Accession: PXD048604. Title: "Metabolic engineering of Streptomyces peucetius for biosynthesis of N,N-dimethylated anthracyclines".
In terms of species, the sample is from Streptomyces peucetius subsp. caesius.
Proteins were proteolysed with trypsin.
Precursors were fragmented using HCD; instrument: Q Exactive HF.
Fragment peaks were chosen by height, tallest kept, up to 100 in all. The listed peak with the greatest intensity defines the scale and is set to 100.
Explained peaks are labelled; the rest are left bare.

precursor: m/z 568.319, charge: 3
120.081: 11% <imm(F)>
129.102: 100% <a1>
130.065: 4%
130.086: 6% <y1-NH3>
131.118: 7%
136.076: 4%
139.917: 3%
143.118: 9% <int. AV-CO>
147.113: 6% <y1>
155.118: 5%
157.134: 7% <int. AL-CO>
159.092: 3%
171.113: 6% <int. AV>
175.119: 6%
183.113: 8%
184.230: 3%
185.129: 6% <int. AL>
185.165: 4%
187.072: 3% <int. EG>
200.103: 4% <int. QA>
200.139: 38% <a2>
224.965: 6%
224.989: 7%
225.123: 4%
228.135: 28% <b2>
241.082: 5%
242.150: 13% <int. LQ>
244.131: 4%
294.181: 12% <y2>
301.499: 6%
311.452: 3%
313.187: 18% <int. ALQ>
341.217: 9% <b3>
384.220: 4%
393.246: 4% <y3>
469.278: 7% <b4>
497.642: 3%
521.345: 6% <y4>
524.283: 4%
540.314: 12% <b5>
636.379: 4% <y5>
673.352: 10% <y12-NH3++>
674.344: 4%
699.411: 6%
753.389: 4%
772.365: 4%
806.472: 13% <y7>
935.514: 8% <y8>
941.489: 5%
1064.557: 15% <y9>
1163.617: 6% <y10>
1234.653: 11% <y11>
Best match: [Carbamidomethyl]-VALQAVEEGLDKVFK
Probability: 0.70